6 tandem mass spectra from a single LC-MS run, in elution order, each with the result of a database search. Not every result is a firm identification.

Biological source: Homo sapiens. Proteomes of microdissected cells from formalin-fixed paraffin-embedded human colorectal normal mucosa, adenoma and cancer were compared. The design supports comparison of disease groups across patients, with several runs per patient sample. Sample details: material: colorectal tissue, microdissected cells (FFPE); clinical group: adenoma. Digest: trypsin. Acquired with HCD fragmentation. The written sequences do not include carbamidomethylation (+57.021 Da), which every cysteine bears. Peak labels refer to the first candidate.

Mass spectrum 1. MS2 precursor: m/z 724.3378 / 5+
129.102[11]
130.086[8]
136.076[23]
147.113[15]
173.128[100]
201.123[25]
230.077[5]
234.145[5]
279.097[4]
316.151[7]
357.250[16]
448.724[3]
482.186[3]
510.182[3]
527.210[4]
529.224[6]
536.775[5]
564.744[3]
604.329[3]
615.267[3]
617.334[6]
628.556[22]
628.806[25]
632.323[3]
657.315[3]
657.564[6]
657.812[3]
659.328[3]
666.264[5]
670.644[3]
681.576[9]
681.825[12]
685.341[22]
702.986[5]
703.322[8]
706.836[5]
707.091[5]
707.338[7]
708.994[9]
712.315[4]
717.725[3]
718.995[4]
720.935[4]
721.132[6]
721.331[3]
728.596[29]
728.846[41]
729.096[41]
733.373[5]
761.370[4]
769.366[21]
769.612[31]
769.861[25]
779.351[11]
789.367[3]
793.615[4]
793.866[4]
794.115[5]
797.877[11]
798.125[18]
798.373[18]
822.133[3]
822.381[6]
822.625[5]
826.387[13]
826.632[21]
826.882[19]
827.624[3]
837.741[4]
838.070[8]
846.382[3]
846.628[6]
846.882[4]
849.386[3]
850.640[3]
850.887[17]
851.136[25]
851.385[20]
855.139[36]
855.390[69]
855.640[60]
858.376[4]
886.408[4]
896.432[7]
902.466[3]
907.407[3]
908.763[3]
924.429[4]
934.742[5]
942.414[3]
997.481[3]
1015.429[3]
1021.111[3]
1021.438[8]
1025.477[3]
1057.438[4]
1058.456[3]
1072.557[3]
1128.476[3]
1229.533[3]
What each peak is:
| m/z | ion |
|---|---|
| 147.113 | y_1 |
| 357.250 | y_3 |
| 617.334 | y_5 |
| 902.466 | y_8 |
| 659.328 | y_12²⁺ |
| 838.070 | y_22³⁺ |
| 1025.477 | y_27³⁺ |
| 201.123 | b_2 |
| 316.151 | b_3 |
| 129.102 | y_1-H2O |
| 130.086 | y_1-NH3 |
| 527.210 | b_5-NH3 |
| 173.128 | a_2 |
| 720.935 | p-NH3⁵⁺ |
| 136.076 | Imm-Y |
| 721.132 | p-NH3⁵⁺ M+1 |
| 721.331 | p-NH3⁵⁺ M+2 |
Interpretation: SLDNNYSTPNERGDHN[+0.9840]RTLDRSGDLGDMEPLK (speculative, 25%); or SLDNNYSTPN[+0.9840]ERGDHNRTLDRSGDLGDMEPLK (speculative, 25%); or SLDNN[+0.9840]YSTPNERGDHNRTLDRSGDLGDMEPLK (speculative, 20%); or SLDN[+0.9840]NYSTPNERGDHNRTLDRSGDLGDMEPLK (speculative, 15%)

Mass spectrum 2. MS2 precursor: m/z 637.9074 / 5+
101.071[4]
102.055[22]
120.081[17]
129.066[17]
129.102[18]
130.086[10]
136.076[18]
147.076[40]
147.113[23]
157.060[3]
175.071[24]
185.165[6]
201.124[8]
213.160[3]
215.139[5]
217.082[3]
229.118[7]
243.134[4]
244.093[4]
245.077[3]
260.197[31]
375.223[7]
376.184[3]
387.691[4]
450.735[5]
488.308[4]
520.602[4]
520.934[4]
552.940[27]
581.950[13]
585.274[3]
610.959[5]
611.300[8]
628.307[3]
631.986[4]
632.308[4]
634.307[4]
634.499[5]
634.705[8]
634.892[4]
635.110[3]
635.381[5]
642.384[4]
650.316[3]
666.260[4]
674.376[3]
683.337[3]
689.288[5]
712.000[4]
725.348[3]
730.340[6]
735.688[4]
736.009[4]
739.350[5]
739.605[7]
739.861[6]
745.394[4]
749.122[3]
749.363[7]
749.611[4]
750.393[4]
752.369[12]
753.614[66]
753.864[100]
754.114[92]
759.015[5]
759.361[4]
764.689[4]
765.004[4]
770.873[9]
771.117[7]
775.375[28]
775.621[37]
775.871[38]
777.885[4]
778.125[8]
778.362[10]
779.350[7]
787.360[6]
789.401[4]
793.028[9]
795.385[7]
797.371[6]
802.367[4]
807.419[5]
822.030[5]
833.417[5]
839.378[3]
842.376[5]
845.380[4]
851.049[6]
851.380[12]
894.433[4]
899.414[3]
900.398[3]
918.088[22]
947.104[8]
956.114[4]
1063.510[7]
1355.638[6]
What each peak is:
| m/z | ion |
|---|---|
| 147.113 | y_1 |
| 260.197 | y_2 |
| 375.223 | y_3 |
| 488.308 | y_4 |
| 635.381 | y_5 |
| 750.393 | y_6 |
| 807.419 | y_7 |
| 1355.638 | y_13 |
| 175.071 | b_2 |
| 689.288 | b_7 |
| 802.367 | b_8 |
| 129.102 | y_1-H2O |
| 130.086 | y_1-NH3 |
| 157.060 | b_2-H2O |
| 147.076 | a_2 |
| 634.307 | p-NH3⁵⁺ |
| 101.071 | Imm-Q |
| 102.055 | Imm-E |
| 120.081 | Imm-F |
Interpretation: SSGGREDLESSGLQRRNSSEASSGDFLDLK via the M+1 peak (speculative, 35%); or SSGGREDLESSGLQRRN[+0.9840]SSEASSGDFLDLK (speculative, 35%); or SSGGREDLESSGLQ[+0.9840]RRNSSEASSGDFLDLK (speculative, 15%)

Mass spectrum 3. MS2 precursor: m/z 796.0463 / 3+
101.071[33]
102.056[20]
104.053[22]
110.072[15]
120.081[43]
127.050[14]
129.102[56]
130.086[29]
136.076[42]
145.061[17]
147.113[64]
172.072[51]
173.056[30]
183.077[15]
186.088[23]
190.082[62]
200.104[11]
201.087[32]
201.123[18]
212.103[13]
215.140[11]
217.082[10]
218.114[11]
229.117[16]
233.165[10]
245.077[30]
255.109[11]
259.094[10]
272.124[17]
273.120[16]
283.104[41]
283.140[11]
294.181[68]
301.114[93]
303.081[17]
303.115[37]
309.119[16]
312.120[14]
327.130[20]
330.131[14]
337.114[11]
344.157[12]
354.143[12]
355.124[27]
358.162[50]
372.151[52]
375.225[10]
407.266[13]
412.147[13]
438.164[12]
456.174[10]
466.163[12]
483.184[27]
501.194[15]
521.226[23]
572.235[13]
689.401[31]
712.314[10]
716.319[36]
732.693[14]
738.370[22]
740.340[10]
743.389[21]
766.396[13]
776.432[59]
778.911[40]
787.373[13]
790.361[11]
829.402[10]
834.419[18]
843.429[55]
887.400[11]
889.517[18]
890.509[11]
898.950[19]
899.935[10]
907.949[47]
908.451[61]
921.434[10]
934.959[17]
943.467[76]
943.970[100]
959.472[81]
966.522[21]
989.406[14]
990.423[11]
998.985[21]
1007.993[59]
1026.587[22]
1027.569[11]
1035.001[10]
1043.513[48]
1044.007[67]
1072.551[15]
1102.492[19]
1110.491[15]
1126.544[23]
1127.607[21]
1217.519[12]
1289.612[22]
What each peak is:
| m/z | ion |
|---|---|
| 147.113 | y_1 |
| 294.181 | y_2 |
| 407.266 | y_3 |
| 689.401 | y_6 |
| 776.432 | y_7 |
| 889.517 | y_8 |
| 1026.587 | y_9 |
| 743.389 | y_13²⁺ |
| 778.911 | y_14²⁺ |
| 843.429 | y_15²⁺ |
| 907.949 | y_16²⁺ |
| 943.467 | y_17²⁺ |
| 1007.993 | y_18²⁺ |
| 1043.513 | y_19²⁺ |
| 173.056 | b_2 |
| 301.114 | b_3 |
| 372.151 | b_4 |
| 501.194 | b_5 |
| 572.235 | b_6 |
| 990.423 | b_19²⁺ |
| 129.102 | y_1-H2O |
| 130.086 | y_1-NH3 |
| 834.419 | y_15-H2O²⁺ |
| 898.950 | y_16-H2O²⁺ |
| 934.959 | y_17-NH3²⁺ |
| 998.985 | y_18-H2O²⁺ |
| 1035.001 | y_19-NH3²⁺ |
| 283.104 | b_3-H2O |
| 354.143 | b_4-H2O |
| 355.124 | b_4-NH3 |
| 483.184 | b_5-H2O |
| 145.061 | a_2 |
| 273.120 | a_3 |
| 344.157 | a_4 |
| 790.361 | p-NH3³⁺ |
| 183.077 | int AE-H2O |
| 186.088 | int GQ |
| 200.104 | int QA |
| 201.087 | int AE |
| 201.123 | int IS |
| 212.103 | int PN |
| 259.094 | int EE |
| 272.124 | int AEA |
| 283.140 | int PNA |
| 312.120 | int EAE-H2O |
| 330.131 | int EAE |
| 101.071 | Imm-Q |
| 102.056 | Imm-E |
| 110.072 | Imm-H |
| 120.081 | Imm-F |
| 908.451 | y_16²⁺ M+1 |
| 943.970 | y_17²⁺ M+1 |
| 1044.007 | y_19²⁺ M+1 |
Interpretation: N[+0.9840]GQAEAEEATEQTHISPNAIFK (good, 95%)
Chemical formula: C101H156N28O39 | Error: +3.6 ppm

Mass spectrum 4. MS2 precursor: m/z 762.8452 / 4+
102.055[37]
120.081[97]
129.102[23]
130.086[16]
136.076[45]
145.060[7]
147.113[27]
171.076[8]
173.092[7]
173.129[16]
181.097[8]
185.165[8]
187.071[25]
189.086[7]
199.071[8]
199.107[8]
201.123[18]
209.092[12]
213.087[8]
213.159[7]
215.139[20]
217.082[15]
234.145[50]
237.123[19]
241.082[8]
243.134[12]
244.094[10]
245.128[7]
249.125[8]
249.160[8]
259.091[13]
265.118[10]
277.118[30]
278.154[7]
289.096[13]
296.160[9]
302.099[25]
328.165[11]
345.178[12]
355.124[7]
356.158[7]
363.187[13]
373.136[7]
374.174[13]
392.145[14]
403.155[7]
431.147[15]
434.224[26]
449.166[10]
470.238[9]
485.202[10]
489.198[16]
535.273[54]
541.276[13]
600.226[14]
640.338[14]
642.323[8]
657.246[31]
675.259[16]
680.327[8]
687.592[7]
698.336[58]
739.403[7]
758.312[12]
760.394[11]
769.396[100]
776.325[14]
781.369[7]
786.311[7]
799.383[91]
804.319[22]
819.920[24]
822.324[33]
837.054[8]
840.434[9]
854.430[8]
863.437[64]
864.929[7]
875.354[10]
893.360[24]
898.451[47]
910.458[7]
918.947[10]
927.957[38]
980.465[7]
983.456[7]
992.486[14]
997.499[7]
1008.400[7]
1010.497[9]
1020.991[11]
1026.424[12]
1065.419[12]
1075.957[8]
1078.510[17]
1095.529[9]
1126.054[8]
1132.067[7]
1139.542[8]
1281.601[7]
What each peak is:
| m/z | ion |
|---|---|
| 147.113 | y_1 |
| 234.145 | y_2 |
| 363.187 | y_3 |
| 434.224 | y_4 |
| 535.273 | y_5 |
| 698.336 | y_6 |
| 799.383 | y_7 |
| 898.451 | y_8 |
| 769.396 | y_14²⁺ |
| 819.920 | y_15²⁺ |
| 863.437 | y_16²⁺ |
| 927.957 | y_17²⁺ |
| 992.486 | y_18²⁺ |
| 1020.991 | y_19²⁺ |
| 1078.510 | y_20²⁺ |
| 374.174 | b_3 |
| 675.259 | b_6 |
| 822.324 | b_7 |
| 893.360 | b_8 |
| 1008.400 | b_9 |
| 1065.419 | b_10 |
| 1026.424 | b_19²⁺ |
| 1075.957 | b_20²⁺ |
| 129.102 | y_1-H2O |
| 130.086 | y_1-NH3 |
| 345.178 | y_3-H2O |
| 173.092 | y_3-H2O²⁺ |
| 680.327 | y_6-H2O |
| 781.369 | y_7-H2O |
| 760.394 | y_14-H2O²⁺ |
| 854.430 | y_16-H2O²⁺ |
| 918.947 | y_17-H2O²⁺ |
| 209.092 | b_2-H2O |
| 356.158 | b_3-H2O |
| 485.202 | b_4-H2O |
| 600.226 | b_5-H2O |
| 657.246 | b_6-H2O |
| 804.319 | b_7-H2O |
| 875.354 | b_8-H2O |
| 102.055 | a_1 |
| 199.107 | a_2 |
| 171.076 | int ST-H2O |
| 173.129 | int VT-CO |
| 187.071 | int AN[+0.9840] |
| 189.086 | int ST |
| 199.071 | int ES-H2O |
| 201.123 | int VT |
| 217.082 | int ES |
| 237.123 | int TY-CO |
| 241.082 | int EE-H2O |
| 244.094 | int AN[+0.9840]G |
| 245.128 | int PF |
| 249.125 | int FE-CO |
| 259.091 | int EE |
| 265.118 | int TY |
| 277.118 | int FE |
| 302.099 | int EDG |
| 373.136 | int AN[+0.9840]GE |
| 392.145 | int FED |
| 449.166 | int FEDG |
| 470.238 | int PTRD |
| 489.198 | int PFED |
| 541.276 | int PTRDA |
| 640.338 | int PTRDAV |
| 120.081 | Imm-F |
| 136.076 | Imm-Y |
Interpretation: EPFEDGFAN[+0.9840]GEESTPTRDAVVTYTAESK (firm, 99%)
Chemical formula: C131H194N32O52 | Error: -0.1 ppm

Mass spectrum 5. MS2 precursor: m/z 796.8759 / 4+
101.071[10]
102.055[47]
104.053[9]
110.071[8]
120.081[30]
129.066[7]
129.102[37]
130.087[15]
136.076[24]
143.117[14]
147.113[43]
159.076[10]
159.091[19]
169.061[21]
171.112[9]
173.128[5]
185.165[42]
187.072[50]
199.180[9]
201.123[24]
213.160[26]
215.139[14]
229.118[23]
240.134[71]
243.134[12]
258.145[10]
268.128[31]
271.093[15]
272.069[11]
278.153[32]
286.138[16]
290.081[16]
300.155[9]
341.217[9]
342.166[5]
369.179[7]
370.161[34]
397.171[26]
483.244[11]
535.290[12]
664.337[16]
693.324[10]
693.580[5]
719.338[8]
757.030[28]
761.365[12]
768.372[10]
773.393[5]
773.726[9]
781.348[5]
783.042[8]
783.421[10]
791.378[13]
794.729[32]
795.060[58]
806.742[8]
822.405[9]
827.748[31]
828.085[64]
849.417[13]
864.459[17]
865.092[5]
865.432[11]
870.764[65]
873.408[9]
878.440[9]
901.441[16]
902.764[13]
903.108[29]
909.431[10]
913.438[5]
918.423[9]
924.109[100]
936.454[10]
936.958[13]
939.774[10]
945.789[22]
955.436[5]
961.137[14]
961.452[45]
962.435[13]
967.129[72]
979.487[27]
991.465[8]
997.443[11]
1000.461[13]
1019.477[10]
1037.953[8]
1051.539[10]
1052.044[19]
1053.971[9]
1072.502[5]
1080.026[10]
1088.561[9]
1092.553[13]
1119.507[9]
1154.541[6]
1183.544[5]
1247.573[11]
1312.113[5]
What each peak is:
| m/z | ion |
|---|---|
| 147.113 | y_1 |
| 278.153 | y_2 |
| 535.290 | y_5 |
| 664.337 | y_6 |
| 1154.541 | y_10 |
| 757.030 | y_19³⁺ |
| 794.729 | y_20³⁺ |
| 827.748 | y_21³⁺ |
| 870.764 | y_22³⁺ |
| 924.109 | y_23³⁺ |
| 967.129 | y_24³⁺ |
| 187.072 | b_2 |
| 286.138 | b_3 |
| 129.102 | y_1-H2O |
| 130.087 | y_1-NH3 |
| 169.061 | b_2-H2O |
| 268.128 | b_3-H2O |
| 397.171 | b_4-H2O |
| 102.055 | a_1 |
| 159.076 | a_2 |
| 258.145 | a_3 |
| 104.053 | Imm-M |
| 795.060 | y_20³⁺ M+1 |
| 828.085 | y_21³⁺ M+1 |
Interpretation: EGVECEVINMRTIRPMDM[+15.9949]ETIEASVMK (tentative, 60%); or EGVECEVINM[+15.9949]RTIRPMDMETIEASVMK (speculative, 15%); or EGVECEVINMRTIRPM[+15.9949]DMETIEASVMK (speculative, 15%)

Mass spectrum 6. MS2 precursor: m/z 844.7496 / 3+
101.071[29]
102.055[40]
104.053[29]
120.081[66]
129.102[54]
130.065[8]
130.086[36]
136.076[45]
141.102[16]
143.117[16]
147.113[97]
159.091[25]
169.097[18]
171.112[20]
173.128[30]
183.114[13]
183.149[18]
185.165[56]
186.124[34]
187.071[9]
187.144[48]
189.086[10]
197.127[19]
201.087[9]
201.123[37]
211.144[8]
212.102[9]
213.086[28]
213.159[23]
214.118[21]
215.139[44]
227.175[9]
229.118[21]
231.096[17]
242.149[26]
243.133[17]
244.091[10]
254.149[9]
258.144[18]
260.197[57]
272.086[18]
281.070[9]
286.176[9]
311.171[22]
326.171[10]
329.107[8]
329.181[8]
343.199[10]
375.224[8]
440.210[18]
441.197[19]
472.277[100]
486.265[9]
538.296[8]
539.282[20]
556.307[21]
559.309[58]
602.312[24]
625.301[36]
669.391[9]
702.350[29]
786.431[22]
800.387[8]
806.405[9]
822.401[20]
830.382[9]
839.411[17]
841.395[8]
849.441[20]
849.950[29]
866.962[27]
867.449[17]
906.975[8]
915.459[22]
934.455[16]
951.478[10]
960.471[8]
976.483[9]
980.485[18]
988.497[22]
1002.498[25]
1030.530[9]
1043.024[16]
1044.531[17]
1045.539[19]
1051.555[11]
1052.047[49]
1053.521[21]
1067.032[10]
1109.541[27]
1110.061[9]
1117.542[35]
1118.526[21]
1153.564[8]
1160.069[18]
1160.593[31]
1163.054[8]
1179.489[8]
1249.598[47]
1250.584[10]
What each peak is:
| m/z | ion |
|---|---|
| 147.113 | y_1 |
| 260.197 | y_2 |
| 375.224 | y_3 |
| 472.277 | y_4 |
| 559.309 | y_5 |
| 786.431 | y_7 |
| 1117.542 | y_10 |
| 215.139 | b_2 |
| 286.176 | b_3 |
| 343.199 | b_4 |
| 556.307 | b_6 |
| 669.391 | b_7 |
| 129.102 | y_1-H2O |
| 130.086 | y_1-NH3 |
| 830.382 | y_16-H2O²⁺ |
| 197.127 | b_2-H2O |
| 440.210 | b_5-NH3 |
| 538.296 | b_6-H2O |
| 539.282 | b_6-NH3 |
| 1153.564 | b_12-NH3 |
| 187.144 | a_2 |
| 242.149 | int LAG |
| 326.171 | int PDI |
| 102.055 | Imm-E |
Interpretation: TLAGNVIADLSDSSADSENLSPDIK (firm, 99%)
Chemical formula: C105H174N28O44 | Error: +1.2 ppm